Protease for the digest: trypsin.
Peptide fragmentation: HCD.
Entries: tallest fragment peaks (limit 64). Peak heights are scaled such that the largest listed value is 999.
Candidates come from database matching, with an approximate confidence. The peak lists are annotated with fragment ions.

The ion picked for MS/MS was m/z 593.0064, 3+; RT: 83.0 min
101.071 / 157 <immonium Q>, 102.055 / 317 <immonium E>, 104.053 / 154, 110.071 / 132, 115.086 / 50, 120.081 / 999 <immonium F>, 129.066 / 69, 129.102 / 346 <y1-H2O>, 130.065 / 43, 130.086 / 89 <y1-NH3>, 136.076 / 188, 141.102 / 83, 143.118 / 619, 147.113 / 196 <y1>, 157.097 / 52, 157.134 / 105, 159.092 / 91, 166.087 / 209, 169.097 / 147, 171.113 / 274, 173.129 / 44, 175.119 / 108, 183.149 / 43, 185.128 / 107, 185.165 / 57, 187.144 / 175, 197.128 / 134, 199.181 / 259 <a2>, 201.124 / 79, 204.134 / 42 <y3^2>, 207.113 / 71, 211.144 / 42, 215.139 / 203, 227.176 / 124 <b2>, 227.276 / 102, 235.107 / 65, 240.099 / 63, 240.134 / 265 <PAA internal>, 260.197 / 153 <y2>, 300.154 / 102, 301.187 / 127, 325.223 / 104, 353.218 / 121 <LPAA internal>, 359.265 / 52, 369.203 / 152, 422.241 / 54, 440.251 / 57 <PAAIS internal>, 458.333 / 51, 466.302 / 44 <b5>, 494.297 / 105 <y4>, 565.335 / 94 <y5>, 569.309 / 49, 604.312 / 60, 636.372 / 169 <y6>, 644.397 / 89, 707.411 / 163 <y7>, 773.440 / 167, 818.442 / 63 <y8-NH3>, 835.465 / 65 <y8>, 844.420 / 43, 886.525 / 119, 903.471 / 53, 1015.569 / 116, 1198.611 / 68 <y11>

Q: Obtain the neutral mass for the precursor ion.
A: That works out to 1775.997 Da: (m/z − 1.00728) × 3.

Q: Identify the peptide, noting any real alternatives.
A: ILPAAISFEQAAASFLK
Confidence: fairly confident, 90%

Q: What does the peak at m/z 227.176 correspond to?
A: m/z 227.176 represents b2, namely the first 2 residues (IL), charge 1+.

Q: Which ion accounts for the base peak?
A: That peak, m/z 120.081, is immonium F: the immonium ion of phenylalanine.

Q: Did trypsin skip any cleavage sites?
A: Missed cleavages: none.

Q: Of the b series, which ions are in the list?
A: b2 and b5.